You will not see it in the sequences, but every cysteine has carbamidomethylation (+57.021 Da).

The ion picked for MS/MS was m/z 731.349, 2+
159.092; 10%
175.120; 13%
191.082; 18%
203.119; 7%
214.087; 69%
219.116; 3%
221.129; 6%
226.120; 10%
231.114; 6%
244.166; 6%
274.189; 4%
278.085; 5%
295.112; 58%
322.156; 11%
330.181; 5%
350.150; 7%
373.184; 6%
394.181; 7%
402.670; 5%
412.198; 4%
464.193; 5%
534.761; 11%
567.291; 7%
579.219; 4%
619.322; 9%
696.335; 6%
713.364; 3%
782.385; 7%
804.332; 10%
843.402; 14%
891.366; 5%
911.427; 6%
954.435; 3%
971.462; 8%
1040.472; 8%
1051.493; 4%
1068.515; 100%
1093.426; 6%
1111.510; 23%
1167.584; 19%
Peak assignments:
1068.515 y8
295.112 b2
1167.584 y9
843.402 y6
175.120 y1
534.761 y8++
226.120 internal PQ
971.462 y7
394.181 b3
567.291 y4
231.114 b2-CH4SO
696.335 y5
330.181 b3-CH4SO
1051.493 y8-NH3
954.435 y7-NH3
Top candidate: FM[Oxidation]VPQFETQYR
P(correct): 99%
Mods: oxidation on M2; Molecular formula: C67H96N16O19S; Intensity explained: 52%; Bonds covered: 7 of 10; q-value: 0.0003; From protein: Uncharacterized protein (693004, A0A8R2R5E5); Observed mass: 1460.683 Da; Stretches of unproven order: F1-M2, T8-Y10
Probable second peptide in the scan: TFKPWQYFSDSPQDCER, charge 3, m/z 730.99; its peaks: y3 464.193, y4 579.219, y6 804.332, y7 891.366, y9 1093.426

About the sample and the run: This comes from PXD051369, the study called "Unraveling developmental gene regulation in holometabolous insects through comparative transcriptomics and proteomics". The analysed material came from Bombyx mori. The digesting enzyme was trypsin. MS2 spectra: HCD, acquired on Orbitrap Exploris 480.